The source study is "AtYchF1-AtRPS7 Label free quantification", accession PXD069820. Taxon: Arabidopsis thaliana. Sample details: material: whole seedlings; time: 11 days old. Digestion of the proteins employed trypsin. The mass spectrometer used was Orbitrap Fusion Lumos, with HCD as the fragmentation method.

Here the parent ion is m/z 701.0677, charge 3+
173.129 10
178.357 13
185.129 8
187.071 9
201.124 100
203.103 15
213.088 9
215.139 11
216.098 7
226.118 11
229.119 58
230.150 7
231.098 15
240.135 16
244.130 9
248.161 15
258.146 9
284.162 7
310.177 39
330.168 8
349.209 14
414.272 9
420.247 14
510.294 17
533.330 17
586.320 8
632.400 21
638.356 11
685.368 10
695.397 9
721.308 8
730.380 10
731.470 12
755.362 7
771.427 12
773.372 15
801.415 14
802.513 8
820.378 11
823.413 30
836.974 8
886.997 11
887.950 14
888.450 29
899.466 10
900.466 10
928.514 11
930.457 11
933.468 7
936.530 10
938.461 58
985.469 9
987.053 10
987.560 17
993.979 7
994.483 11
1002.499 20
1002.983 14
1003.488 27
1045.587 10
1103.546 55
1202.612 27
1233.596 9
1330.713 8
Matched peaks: 248.16 y_2 +TK | 349.21 y_3 +T | 420.25 y_4 +A | 533.33 y_5 +L | 632.40 y_6 +V | 731.47 y_7 +V | 802.51 y_8 +A | 1045.59 y_10 +DQ | 887.00 y_17^2 | 936.53 y_18^2 +V | 987.05 y_19^2 +T | 230.15 b_2 +KT | 928.51 b_9 | 586.32 b_11^2 +KD | 695.40 precursor-NH3^3 | 987.56 y_19^2 M+1
Peptide: KTVTIQAADKDQAVVLATTK
Posterior probability: 99%
Modified residues: none
Monoisotopic mass: 2100.1790 Da
Share of listed intensity explained: 19%
Cleavages seen: 13 of 19
From protein: Large ribosomal subunit protein eL28z (RPL28A, O82204)
Protein positions: 55-74
Organism: Arabidopsis thaliana
Observed mass: 2100.181 Da
Residues the ladder does not order: T4-D9, T19-K20
Looks chimeric with: VETEGEEKVTNSYQSIYK (3+), giving 229.12 b_2 | 310.18 y_2 | 330.17 b_3 | 510.29 y_4 | 638.36 y_5 | 801.42 y_6 | 888.45 y_7 | 1002.50 y_8 | 1103.55 y_9 | 1202.61 y_10 | 1330.71 y_11